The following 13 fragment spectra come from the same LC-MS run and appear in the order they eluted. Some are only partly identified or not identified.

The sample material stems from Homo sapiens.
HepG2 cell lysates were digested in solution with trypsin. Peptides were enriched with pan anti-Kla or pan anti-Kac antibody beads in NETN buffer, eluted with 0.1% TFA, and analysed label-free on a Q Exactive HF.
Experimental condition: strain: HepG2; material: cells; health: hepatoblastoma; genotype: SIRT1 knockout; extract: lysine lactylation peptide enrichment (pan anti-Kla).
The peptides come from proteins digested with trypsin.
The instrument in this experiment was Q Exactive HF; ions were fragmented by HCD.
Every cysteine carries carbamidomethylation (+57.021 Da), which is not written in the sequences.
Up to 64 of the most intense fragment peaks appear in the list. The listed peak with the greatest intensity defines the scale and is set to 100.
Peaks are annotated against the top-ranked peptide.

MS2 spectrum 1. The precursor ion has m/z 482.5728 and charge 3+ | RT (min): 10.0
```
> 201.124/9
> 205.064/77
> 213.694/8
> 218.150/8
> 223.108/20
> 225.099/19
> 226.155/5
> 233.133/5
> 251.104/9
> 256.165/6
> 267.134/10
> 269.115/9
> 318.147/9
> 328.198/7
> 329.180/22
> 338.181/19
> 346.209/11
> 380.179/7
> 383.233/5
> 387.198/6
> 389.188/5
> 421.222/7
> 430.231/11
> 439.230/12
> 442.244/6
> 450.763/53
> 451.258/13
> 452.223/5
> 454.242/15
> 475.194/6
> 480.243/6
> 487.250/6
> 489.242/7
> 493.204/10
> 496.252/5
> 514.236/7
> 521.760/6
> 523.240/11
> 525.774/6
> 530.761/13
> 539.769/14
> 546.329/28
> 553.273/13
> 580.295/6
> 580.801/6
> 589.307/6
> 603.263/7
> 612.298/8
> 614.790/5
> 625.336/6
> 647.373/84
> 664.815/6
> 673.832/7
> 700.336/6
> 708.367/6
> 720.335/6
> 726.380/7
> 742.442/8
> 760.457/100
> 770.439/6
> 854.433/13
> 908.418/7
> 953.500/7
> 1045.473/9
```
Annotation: 269.115 y2 +YS, 493.204 y4 +HS, 720.335 y6 +VQ, 908.418 y8 +ST, 1045.473 y9 +H, 523.240 y9^2, 673.832 y11^2 +TK(+72.02), 201.124 b2 +VT, 625.336 b5 +K(+72.02)HS, 726.380 b6 +T, 953.500 b8 +VQ, 589.307 b10^2 +HS, 251.104 y2-H2O, 475.194 y4-H2O, 603.263 y5-H2O, 514.236 y9-H2O^2, 614.790 y10-NH3^2, 664.815 y11-H2O^2, 383.233 b3-H2O, 708.367 b6-H2O, 580.295 b10-H2O^2, 580.801 b10-H2O^2 13C
Ranking: {"VTK(+72.02)HSTVQHSYS": "75%", "other": "25%"}

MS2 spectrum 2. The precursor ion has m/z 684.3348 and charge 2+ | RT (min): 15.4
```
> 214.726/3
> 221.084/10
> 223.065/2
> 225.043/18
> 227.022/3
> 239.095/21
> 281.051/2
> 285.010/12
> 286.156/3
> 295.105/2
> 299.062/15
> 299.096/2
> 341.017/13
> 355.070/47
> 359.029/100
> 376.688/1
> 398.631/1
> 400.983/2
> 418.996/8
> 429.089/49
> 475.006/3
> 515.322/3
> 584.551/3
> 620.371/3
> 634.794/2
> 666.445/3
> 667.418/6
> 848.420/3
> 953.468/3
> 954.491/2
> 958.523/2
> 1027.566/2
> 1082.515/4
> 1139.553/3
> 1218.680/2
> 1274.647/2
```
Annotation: 515.322 y4, 953.468 y8, 1082.515 y9 +E, 634.794 y10^2 +W, 286.156 b2 +VW
Ranking: {"VWEDGEHPAKK(+72.02)": "30%", "VWEDGEHPAK(+72.02)K": "10%", "other": "60%"}
The fragments leave the site open.

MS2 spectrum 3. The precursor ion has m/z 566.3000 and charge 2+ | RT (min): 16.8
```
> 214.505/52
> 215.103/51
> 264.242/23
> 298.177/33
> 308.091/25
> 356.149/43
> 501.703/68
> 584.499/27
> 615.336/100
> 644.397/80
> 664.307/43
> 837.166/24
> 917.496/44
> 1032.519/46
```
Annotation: 644.397 y5, 917.496 y8 +GSE, 1032.519 y9 +D, 215.103 b2 +VD
Ranking: {"VDGSEPK(+72.02)LSK": "40%", "other": "60%"}

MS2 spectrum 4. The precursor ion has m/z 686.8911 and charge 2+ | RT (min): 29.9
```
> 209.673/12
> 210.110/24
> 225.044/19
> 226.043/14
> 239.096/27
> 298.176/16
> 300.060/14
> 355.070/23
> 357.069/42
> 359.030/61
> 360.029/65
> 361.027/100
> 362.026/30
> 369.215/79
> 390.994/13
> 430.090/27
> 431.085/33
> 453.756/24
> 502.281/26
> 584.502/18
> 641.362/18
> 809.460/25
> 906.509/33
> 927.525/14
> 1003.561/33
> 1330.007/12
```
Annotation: 641.362 y6, 809.460 y8 +PA, 906.509 y9 +P, 453.756 y9^2, 1003.561 y10 +P, 502.281 y10^2, 298.176 b2 +K(+72.02)P, 369.215 b3 +A
Ranking: {"K(+72.02)PAPPPAPPQATK picked at isotope +1": "40%", "other": "60%"}

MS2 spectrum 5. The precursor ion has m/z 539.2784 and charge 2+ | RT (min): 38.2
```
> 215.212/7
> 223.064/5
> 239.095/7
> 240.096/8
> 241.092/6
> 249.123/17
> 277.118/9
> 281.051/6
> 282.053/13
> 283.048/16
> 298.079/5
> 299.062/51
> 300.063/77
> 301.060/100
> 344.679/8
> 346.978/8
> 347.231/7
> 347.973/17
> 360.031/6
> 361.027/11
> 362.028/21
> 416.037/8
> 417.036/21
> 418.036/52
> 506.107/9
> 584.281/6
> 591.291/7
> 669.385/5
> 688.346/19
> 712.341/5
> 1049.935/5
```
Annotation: 347.231 y2 +K(+72.02)K, 591.291 y4 +DE, 688.346 y5 +P, 344.679 y5^2, 277.118 b2 +EF, 584.281 b5-H2O, 249.123 a2
Ranking: {"EFIPDEK(+72.02)K": "40%", "other": "60%"}

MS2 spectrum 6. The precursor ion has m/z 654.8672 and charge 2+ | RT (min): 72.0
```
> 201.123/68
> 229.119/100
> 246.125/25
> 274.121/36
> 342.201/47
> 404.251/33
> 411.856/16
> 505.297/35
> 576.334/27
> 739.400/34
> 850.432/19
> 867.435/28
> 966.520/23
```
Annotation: 404.251 y3 +GK(+72.02)K, 505.297 y4 +T, 576.334 y5 +A, 739.400 y6 +Y, 966.520 y8 +VQ, 229.119 b2 +DL, 342.201 b3 +L, 850.432 y7-NH3, 201.123 a2
Ranking: {"DLLVQYATGK(+72.02)K picked at isotope +1": "75%", "other": "25%"}

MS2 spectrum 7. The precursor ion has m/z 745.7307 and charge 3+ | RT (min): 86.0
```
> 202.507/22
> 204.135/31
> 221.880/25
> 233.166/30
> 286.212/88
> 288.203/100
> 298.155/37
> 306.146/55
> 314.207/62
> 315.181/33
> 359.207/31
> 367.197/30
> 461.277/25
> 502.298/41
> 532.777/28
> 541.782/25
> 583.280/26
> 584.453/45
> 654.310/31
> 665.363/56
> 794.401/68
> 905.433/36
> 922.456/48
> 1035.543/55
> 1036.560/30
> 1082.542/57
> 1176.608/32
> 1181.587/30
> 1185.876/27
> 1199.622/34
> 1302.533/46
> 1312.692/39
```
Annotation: 288.203 y2 +LR, 502.298 y4 +VD, 665.363 y5 +Y, 794.401 y6 +E, 922.456 y7 +Q, 1035.543 y8 +I, 1199.622 b11, 1312.692 b12 +I, 905.433 y7-NH3, 1082.542 b10-H2O, 541.782 b10-H2O^2
Ranking: {"KPK(+72.02)VQSGSESVIQEYVDLR picked at isotope +1": "25%", "K(+72.02)PKVQSGSESVIQEYVDLR picked at isotope +1": "15%", "other": "60%"}
The fragments leave the site open.

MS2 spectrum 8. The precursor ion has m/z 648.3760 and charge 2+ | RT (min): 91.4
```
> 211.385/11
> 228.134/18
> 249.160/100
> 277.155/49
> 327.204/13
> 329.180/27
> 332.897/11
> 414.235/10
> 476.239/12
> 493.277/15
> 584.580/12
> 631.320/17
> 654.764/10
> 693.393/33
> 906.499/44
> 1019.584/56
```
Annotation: 493.277 y4, 693.393 y5 +K(+72.02), 906.499 y7 +NV, 1019.584 y8 +I, 277.155 b2 +YI, 249.160 a2, 228.134 internal-IN, 327.204 internal-INV, 329.180 internal-K(+72.02)Q, 414.235 internal-NVK(+72.02)
Ranking: {"YIINVK(+72.02)QFAK": "40%", "other": "60%"}

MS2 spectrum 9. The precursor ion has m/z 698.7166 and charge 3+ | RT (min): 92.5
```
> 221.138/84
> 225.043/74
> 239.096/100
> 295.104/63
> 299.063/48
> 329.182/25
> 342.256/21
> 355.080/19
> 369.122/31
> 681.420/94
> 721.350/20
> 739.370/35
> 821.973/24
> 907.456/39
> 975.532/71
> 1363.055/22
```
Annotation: 975.532 y9, 329.182 b2 +K(+72.02)Q, 739.370 b6, 907.456 b8 +PA, 721.350 b6-H2O
Ranking: {"K(+72.02)QPEPSPALVPSLTVTTEK": "40%", "other": "60%"}

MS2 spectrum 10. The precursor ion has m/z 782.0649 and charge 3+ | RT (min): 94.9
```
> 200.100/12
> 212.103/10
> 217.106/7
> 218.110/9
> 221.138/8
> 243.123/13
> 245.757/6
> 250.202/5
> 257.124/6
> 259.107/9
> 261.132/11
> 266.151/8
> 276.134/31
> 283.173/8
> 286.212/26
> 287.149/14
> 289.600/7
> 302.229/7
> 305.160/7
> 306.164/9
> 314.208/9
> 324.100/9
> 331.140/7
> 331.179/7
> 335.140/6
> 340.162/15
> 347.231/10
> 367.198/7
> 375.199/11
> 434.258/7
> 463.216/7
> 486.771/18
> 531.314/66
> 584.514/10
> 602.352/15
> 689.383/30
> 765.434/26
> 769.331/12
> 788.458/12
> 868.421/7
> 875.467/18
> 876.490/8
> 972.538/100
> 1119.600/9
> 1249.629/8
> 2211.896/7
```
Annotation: 347.231 y2 +K(+72.02)K, 434.258 y3 +S, 531.314 y4 +P, 602.352 y5 +A, 689.383 y6 +S, 788.458 y7 +V, 972.538 y9 +PS, 486.771 y9^2, 1119.600 y10 +F, 276.134 b2 +FQ, 769.331 b6, 259.107 b2-NH3, 257.124 internal-GAQ, 324.100 internal-YC
Ranking: {"FQYCVAVGAQTFPSVSAPSK(+72.02)K": "65%", "FQYCVAVGAQTFPSVSAPSKK(+72.02)": "10%", "other": "25%"}
The fragments leave the site open.

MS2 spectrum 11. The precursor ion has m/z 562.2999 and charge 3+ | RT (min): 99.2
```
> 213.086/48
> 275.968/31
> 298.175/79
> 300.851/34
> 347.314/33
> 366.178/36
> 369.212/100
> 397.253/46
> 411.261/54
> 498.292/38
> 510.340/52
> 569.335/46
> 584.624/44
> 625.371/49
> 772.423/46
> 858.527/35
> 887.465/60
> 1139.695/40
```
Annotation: 397.253 y3 +HLK, 510.340 y4 +L, 625.371 y5 +D, 772.423 y6 +F, 887.465 y7 +D, 369.212 b3 +APK(+72.02), 569.335 b5 +IS, 213.086 internal-PD, 298.175 internal-PK(+72.02), 366.178 internal-DLH, 411.261 internal-PK(+72.02)I, 498.292 internal-PK(+72.02)IS
Ranking: {"APK(+72.02)ISMPDFDLHLK picked at isotope +1": "90%"}
Modifications: lactylation on K3
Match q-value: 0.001
Protein's organism: Homo sapiens

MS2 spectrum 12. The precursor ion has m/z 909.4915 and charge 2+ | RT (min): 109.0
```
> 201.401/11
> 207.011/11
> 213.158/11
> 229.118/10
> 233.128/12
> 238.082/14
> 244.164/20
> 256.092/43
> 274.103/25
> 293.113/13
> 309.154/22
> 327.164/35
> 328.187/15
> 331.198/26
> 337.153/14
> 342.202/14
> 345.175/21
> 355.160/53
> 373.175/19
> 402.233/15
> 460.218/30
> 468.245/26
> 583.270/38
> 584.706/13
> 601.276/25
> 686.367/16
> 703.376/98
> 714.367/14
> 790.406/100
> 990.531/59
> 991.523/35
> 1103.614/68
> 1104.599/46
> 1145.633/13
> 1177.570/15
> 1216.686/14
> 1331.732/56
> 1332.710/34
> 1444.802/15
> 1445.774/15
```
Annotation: 244.164 y2 +PK, 331.198 y3 +S, 402.233 y4 +A, 703.376 y7 +PGF, 790.406 y8 +S, 990.531 y9 +K(+72.02), 1103.614 y10 +L, 1216.686 y11 +I, 1331.732 y12 +D, 1444.802 y13 +L, 274.103 b3 +EGS, 373.175 b4 +V, 601.276 b6 +LD, 714.367 b7 +I, 256.092 b3-H2O, 355.160 b4-H2O, 468.245 b5-H2O, 583.270 b6-H2O, 345.175 a4, 686.367 a7, 213.158 internal-VL, 229.118 internal-LD, 328.187 internal-VLD, 342.202 internal-LDI, 460.218 internal-PGFAS
Ranking: {"EGSVLDILK(+72.02)SPGFASPK picked at isotope +1": "90%"}
Modifications: lactylation on K9
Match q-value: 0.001
Protein's organism: Homo sapiens

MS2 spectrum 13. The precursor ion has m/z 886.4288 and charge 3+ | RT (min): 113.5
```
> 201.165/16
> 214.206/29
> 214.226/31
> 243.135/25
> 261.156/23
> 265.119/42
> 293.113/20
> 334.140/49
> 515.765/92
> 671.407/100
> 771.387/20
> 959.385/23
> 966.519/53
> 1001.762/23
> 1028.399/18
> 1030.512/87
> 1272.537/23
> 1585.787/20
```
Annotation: 261.156 y2 +NK, 671.407 y5 +PK(+72.02)L, 1030.512 y8 +PM(+15.99)D, 515.765 y8^2, 1585.787 y13, 293.113 b2 +EY, 959.385 b8, 1272.537 b11 +IEA, 966.519 y8-CH4SO, 265.119 a2, 243.135 internal-EI, 334.140 internal-FGE
Ranking: {"EYFGEFGEIEAIELPM(+15.99)DPK(+72.02)LNK": "40%", "other": "60%"}